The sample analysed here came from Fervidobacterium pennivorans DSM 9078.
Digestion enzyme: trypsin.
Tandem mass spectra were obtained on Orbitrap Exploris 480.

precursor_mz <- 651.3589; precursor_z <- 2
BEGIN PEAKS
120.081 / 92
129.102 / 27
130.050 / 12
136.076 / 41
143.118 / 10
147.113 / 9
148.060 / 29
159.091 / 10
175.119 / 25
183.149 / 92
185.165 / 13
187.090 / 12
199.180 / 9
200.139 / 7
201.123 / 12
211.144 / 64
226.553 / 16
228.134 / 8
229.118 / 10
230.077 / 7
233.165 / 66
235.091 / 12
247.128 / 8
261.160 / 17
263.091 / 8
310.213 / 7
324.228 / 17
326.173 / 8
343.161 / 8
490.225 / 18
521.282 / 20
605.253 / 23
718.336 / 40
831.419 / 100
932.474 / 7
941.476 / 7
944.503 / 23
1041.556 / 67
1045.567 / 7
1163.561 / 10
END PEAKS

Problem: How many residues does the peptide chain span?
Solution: Number of residues: 11.

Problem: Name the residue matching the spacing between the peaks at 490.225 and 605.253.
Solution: The gap comes to 115.028. The residue that fits is aspartate (D), residue mass 115.027.

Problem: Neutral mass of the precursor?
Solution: By the relation M = (m/z − 1.00728) × 2, M is 1300.703 Da.

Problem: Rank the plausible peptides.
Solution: FIPILLDEADR
Chance of being right: 99%

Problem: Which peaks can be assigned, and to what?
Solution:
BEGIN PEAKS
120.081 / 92 [imm. F]
129.102 / 27 [unassigned]
130.050 / 12 [unassigned]
136.076 / 41 [unassigned]
143.118 / 10 [unassigned]
147.113 / 9 [unassigned]
148.060 / 29 [unassigned]
159.091 / 10 [unassigned]
175.119 / 25 [y1]
183.149 / 92 [int. IP-CO]
185.165 / 13 [unassigned]
187.090 / 12 [unassigned]
199.180 / 9 [unassigned]
200.139 / 7 [unassigned]
201.123 / 12 [int. LD-CO]
211.144 / 64 [int. IP]
226.553 / 16 [unassigned]
228.134 / 8 [unassigned]
229.118 / 10 [int. LD]
230.077 / 7 [unassigned]
233.165 / 66 [a2]
235.091 / 12 [unassigned]
247.128 / 8 [unassigned]
261.160 / 17 [b2]
263.091 / 8 [unassigned]
310.213 / 7 [unassigned]
324.228 / 17 [int. IPI]
326.173 / 8 [unassigned]
343.161 / 8 [unassigned]
490.225 / 18 [y4]
521.282 / 20 [y9 2+]
605.253 / 23 [y5]
718.336 / 40 [y6]
831.419 / 100 [y7]
932.474 / 7 [unassigned]
941.476 / 7 [unassigned]
944.503 / 23 [y8]
1041.556 / 67 [y9]
1045.567 / 7 [unassigned]
1163.561 / 10 [unassigned]
END PEAKS

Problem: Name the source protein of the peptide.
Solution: ABC-type cobalt transport system, permease component CbiQ (Ferpe_0316, H9UAB4), residues 148 to 158.

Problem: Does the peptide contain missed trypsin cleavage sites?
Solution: Missed cleavages: none.